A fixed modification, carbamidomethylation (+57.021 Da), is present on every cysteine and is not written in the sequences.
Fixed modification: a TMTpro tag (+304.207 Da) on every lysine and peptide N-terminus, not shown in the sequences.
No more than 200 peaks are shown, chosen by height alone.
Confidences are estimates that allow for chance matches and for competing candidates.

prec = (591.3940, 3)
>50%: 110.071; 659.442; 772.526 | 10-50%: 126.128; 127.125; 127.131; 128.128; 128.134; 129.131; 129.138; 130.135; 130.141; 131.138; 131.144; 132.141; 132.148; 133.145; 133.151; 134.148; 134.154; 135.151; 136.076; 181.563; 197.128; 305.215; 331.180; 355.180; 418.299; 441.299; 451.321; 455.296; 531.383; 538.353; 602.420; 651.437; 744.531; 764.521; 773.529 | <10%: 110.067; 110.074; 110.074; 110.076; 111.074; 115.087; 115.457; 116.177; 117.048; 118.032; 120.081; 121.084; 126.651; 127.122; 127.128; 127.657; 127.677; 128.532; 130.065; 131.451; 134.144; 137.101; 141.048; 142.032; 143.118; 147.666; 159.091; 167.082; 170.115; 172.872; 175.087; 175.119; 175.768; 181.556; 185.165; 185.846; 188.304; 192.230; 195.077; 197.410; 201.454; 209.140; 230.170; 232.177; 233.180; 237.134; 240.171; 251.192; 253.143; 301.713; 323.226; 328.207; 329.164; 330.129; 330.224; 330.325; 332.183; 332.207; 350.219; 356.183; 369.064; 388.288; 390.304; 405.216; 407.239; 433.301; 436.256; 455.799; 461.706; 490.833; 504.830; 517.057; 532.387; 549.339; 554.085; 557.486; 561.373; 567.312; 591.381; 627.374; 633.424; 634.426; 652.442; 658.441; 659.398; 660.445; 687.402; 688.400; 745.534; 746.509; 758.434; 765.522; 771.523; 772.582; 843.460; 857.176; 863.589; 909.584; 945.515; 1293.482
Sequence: LLAGLHVLLSK - confident
Modified residues: only the fixed ones
Chemical formula: C71[13C]14H148N16[15N]4O19
Precursor mass error: +1.2 ppm
Share of listed intensity explained: 78%
Bonds covered: 10 of 10
Protein match: E3 ubiquitin-protein ligase UBR2 (UBR2, Q8IWV8)
Position in protein: 617-627
Organism: Homo sapiens
Observed mass: 1771.160 Da
Residues the ladder does not order: none
Interpreted peaks:
- b5, 772.526
- imm H, 110.071
- b4, 659.442
- b6²⁺, 455.296
- y3, 651.437
- reporter ion, 132.141
- a5, 744.531
- y2, 538.353
- reporter ion, 131.144
- y4, 764.521
- reporter ion, 129.138
- reporter ion, 133.151
- reporter ion, 128.128
- reporter ion, 134.154
- reporter ion, 130.141
- reporter ion, 134.148
- reporter ion, 130.135
- reporter ion, 133.145
- reporter ion, 128.134
- reporter ion, 127.125
- reporter ion, 127.131
- y1, 451.321
- b1, 418.299
- reporter ion, 132.148
- reporter ion, 135.151
- reporter ion, 126.128
- b2, 531.383
- reporter ion, 131.138
- reporter ion, 129.131
- b3, 602.420
- b5 isotope, 773.529
- whole tag, 305.215
- y5, 863.589
- int(HV-CO), 209.140
- a1, 390.304
- int(HV), 237.134
- b7²⁺, 504.830
- b6, 909.584
- b4 isotope, 660.445
- b6²⁺ isotope, 455.799
- int(LHV), 350.219
- a5 isotope, 745.534
- b8²⁺, 561.373
- y3-H2O, 633.424
- y4 isotope, 765.522
- y3 isotope, 652.442
- int(GLHV), 407.239
- b2 isotope, 532.387
- y4-H2O, 746.509
- reporter ion, 127.122
- y3-H2O isotope, 634.426
- reporter ion, 134.144
- reporter ion, 127.128

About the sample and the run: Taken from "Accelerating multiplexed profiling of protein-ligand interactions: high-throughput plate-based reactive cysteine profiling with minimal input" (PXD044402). Taxonomy: Homo sapiens. Experimental condition: strain: HEK293T; material: cell lysate; extract: DBIA-labelled cysteine peptides, streptavidin enrichment. The digesting enzyme was trypsin. Mass spectrometer: Orbitrap Eclipse. Fragmentation method: HCD.